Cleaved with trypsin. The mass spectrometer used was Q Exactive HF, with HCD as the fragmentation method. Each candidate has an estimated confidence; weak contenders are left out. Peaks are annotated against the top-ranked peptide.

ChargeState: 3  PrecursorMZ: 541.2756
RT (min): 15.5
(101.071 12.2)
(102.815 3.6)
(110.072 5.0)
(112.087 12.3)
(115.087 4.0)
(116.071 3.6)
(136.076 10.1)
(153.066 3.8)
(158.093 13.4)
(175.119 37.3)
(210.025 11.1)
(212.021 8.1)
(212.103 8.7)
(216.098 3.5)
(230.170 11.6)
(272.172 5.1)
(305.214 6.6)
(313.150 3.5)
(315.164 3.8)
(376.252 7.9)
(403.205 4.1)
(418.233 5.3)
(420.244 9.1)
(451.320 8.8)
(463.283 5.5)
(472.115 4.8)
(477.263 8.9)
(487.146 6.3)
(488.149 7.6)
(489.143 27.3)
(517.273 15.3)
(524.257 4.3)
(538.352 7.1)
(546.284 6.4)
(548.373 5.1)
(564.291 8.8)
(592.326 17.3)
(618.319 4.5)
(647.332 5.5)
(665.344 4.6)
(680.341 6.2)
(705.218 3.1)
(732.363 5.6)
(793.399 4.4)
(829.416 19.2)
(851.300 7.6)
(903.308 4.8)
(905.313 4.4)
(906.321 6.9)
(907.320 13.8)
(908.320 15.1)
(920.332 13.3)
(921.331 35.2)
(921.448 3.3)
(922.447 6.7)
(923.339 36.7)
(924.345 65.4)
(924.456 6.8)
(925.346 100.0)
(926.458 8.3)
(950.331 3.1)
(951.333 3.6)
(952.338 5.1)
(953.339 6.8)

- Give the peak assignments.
  175.119 y1+ +R, 517.273 y5+, 618.319 y6+ +T, 732.363 y7+ +N, 829.416 y8+ +P, 420.244 b1+ +[+304.2071]-N[+0.9840], 477.263 b2+ +G, 564.291 b3+ +S, 665.344 b4+ +T, 793.399 b5+ +Q, 158.093 y1-NH3+, 546.284 b3-H2O+, 647.332 b4-H2O+, 101.071 immonium Q, 112.087 immonium R-NH3, 305.214 whole tag

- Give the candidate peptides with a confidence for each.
  [+304.2071]-N[+0.9840]GSTQPNTPSSAR (very strong, 99%)

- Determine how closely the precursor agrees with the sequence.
  The error is +1.3 ppm, given a calculated m/z of 541.2749.